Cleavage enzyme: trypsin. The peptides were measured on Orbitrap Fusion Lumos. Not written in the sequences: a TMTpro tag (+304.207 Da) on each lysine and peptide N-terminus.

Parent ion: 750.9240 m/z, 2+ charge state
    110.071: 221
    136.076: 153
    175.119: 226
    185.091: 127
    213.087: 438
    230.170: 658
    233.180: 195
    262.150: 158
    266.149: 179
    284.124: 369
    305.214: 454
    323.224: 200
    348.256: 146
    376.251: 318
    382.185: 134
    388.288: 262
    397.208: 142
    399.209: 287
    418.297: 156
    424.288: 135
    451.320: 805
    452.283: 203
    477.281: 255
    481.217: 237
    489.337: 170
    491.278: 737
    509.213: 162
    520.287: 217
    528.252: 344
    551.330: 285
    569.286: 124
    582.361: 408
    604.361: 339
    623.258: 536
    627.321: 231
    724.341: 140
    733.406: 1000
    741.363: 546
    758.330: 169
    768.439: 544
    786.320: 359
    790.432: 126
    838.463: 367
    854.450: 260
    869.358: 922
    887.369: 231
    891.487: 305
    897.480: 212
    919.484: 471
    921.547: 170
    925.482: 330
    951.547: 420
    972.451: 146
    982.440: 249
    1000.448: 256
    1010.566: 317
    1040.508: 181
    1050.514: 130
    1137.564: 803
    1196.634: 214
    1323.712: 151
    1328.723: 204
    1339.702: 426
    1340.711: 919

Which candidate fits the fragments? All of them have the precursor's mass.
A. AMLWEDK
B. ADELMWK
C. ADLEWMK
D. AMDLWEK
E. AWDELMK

C. The number of matched b and y ions is 3 for A, 7 for B, 11 for C, 3 for D and 5 for E.

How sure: secure
Fragment assignments:
m/z 733.406: b4+
m/z 451.320: y1+
m/z 491.278: b2+
m/z 768.439: y3+
m/z 919.484: b5+
m/z 305.214: cleaved tag
m/z 582.361: y2+
m/z 604.361: b3+
m/z 376.251: b1+
m/z 1010.566: y5+
m/z 891.487: a5+
m/z 897.480: y4+
m/z 348.256: a1+
m/z 1050.514: b6+